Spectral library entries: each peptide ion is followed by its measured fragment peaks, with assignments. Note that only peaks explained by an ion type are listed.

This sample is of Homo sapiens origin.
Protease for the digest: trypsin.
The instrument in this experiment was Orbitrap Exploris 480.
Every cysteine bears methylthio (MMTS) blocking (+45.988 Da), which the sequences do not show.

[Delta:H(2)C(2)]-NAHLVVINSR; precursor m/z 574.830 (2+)
110.0707 [56] [imm. H] 113.0703 [9] [a1]
141.0644 [4] [b1] 158.0930 [4] [y1-NH3]
175.1186 [4] [y1] 184.1091 [18] [a2]
209.1029 [4] [int(AH)] 212.1027 [9] [b2]
228.1340 [4] [int(IN)] 321.1687 [19] [a3]
332.1337 [4] [b3-NH3] 349.1613 [45] [b3]
376.1911 [6] [y3] 462.2442 [11] [b4]
469.2815 [14] [y8^2] 489.2747 [12] [y4]
588.3499 [36] [y5] 687.4138 [94] [y6]
800.4995 [100] [y7] 937.5615 [33] [y8]
Posterior probability: 85%